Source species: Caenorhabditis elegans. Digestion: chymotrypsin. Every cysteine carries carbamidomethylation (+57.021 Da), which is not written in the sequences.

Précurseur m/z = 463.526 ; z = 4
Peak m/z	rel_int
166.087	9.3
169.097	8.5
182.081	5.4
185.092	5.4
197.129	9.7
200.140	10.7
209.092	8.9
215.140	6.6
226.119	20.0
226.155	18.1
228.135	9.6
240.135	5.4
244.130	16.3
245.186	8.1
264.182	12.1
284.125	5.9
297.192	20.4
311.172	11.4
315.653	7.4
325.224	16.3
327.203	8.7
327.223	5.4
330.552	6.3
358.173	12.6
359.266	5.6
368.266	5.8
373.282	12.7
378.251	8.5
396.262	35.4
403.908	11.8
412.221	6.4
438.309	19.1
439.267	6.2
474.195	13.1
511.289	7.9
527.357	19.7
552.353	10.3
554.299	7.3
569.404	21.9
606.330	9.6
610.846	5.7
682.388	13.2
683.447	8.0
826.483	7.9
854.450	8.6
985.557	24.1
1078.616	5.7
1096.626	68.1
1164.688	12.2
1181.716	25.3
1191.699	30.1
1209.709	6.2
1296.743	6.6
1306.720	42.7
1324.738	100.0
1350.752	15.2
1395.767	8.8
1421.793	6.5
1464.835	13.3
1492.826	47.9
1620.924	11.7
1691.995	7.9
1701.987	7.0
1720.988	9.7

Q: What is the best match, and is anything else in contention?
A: SDRDRLKPKIDPAKVL
Assignment confidence: confident, 99%
Alternatives: -

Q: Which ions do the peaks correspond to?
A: {"b11": 1324.738, "b9": 1096.626, "b13": 1492.826, "b11-H2O": 1306.720, "internal PAKV": 396.262, "b10-H2O": 1191.699, "a10": 1181.716, "internal PAK": 297.192, "y5": 527.357, "internal KP": 226.155, "a13": 1464.835, "b4": 474.195, "y5 2+": 264.182, "b10 3+": 403.908, "b14": 1620.924, "internal AK": 200.140, "b7-NH3": 854.450, "internal PA": 169.097, "b5 2+": 315.653, "b15-H2O": 1701.987, "a11": 1296.743, "b12": 1421.793, "internal DPAK": 412.221, "b10": 1209.709, "internal DPA": 284.125, "b9-H2O": 1078.616, "y3": 359.266}

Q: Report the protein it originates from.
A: Ribosomal L1 domain-containing protein (CELE_F53F4.11, Q20720), residues 483 to 498.

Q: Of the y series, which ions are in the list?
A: y3 and y5.

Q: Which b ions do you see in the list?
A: b4, b5, b9, b10, b11, b12, b13 and b14.

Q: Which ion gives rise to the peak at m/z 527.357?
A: Ion y5 is the peak at m/z 527.357: the last 5 residues (PAKVL), charge 1+.